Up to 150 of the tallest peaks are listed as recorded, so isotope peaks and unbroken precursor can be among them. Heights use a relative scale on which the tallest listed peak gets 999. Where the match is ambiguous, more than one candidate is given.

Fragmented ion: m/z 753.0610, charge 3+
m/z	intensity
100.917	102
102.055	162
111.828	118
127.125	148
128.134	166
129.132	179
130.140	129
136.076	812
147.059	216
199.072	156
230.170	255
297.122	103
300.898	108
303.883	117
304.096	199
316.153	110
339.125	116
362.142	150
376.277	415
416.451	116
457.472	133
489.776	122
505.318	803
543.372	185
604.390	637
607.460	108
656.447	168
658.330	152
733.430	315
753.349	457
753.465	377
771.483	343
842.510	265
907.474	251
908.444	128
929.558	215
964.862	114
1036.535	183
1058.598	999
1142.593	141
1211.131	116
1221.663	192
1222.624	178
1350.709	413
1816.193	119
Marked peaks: [(1058.598, "b8"), (136.076, "immonium Y"), (505.318, "y2"), (604.390, "y3"), (376.277, "y1"), (1350.709, "b10"), (771.483, "b5"), (733.430, "y4"), (842.510, "b6"), (230.170, "cleaved tag"), (907.474, "y5"), (929.558, "b7"), (304.096, "internal EC[+71.0371]"), (1221.663, "b9"), (543.372, "b3"), (1036.535, "y6"), (129.132, "reporter ion"), (656.447, "b4"), (128.134, "reporter ion"), (102.055, "immonium E"), (127.125, "reporter ion"), (130.140, "reporter ion")]
Best match: [+229.1629]-VTLLDASEYEC[+71.0371]EVEK[+229.1629] (99%)
Modifications: a TMT 6/10/11-plex tag on the N-terminus, propionamide on C11 and a TMT 6/10/11-plex tag on K15; Formula: C93[13C]8H163N19[15N]2O34S; Theoretical neutral mass: 2256.1601 Da; Matched intensity: 68%; Backbone bonds with an ion: 12 of 14; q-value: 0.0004; Protein's organism: Mus musculus; Measured neutral mass: 2256.161 Da; Order not shown by the fragments: V1-L3

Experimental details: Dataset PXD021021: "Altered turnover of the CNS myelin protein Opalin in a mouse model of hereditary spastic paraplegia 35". Sample origin: Mus musculus. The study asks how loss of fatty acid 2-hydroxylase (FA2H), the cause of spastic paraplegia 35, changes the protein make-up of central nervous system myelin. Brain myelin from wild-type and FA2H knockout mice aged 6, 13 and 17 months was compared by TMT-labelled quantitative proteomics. Proteolysis: trypsin. The measurements were made on LTQ Orbitrap Velos. Fragment peaks have been charge-reduced to 1+ wherever their charge could be determined.